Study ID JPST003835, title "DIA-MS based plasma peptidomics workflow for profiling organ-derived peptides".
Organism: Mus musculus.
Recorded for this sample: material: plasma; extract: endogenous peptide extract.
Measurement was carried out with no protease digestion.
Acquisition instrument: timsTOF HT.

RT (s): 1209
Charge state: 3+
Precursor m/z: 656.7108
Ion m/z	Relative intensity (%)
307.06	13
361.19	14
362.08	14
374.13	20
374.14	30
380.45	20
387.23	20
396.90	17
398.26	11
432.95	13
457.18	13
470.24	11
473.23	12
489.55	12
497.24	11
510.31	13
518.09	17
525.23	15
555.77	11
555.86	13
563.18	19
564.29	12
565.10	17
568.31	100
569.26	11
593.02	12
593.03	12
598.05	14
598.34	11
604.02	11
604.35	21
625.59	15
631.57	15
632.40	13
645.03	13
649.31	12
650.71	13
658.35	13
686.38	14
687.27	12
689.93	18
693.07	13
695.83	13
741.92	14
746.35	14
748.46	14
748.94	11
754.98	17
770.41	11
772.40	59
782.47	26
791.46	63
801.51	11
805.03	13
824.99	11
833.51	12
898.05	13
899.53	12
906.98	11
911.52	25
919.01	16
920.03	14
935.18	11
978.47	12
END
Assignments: {"374.13": "b3", "387.23": "y4", "650.71": "p-H2O 3+", "741.92": "b13 2+", "748.46": "y14 2+", "791.46": "b14 2+", "824.99": "y16-NH3 2+", "833.51": "y16 2+", "898.05": "y17 2+", "919.01": "b17 2+"}
Top hit: [Acetyl]-MEAVPEKKKKVATVPGTL
Reliability: 0.90
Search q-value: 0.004; Source protein: Large ribosomal subunit protein uL30 (Rpl7, P14148); Taxon: Mus musculus; Observed mass: 1967.111 Da